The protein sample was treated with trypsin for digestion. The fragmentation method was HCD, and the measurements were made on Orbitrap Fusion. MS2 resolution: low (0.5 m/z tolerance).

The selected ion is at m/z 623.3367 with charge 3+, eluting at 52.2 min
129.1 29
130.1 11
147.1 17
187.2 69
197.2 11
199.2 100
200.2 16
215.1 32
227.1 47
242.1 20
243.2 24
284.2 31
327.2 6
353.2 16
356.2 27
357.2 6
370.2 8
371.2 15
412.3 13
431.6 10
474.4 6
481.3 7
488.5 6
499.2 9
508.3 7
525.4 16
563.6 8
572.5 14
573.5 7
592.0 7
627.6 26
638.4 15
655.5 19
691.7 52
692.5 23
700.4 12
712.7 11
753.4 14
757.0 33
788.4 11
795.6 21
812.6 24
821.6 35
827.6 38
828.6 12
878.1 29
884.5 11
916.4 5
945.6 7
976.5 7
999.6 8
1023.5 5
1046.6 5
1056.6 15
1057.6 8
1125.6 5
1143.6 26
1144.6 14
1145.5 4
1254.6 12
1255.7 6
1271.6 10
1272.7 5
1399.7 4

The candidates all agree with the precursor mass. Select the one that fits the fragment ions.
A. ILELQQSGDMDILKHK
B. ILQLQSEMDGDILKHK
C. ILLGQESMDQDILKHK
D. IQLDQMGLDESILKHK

A (ILELQQSGDMDILKHK).

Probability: 99%
Assigned peaks:
- y1-H2O+, 129.1
- y1+, 147.1
- a2+, 199.2
- b2+, 227.1
- y2+, 284.2
- y9+++, 353.2
- b3+, 356.2
- b3+ M+1, 357.2
- y3+, 412.3
- y4-NH3+, 508.3
- y4+, 525.4
- y10++, 572.5
- y5+, 638.4
- y12++, 700.4
- y6+, 753.4
- y13++, 757.0
- b7+ or y14-H2O++, 812.6
- y14++, 821.6
- y15++, 878.1
- y7+, 884.5
- y8+, 999.6
- y9+, 1056.6
- y9+ M+1, 1057.6
- y10-H2O+, 1125.6
- y10+, 1143.6
- y10+ M+1, 1144.6
- y11-NH3+, 1254.6
- y11-NH3+ M+1, 1255.7
- y11+, 1271.6
- y11+ M+1, 1272.7
- y12+, 1399.7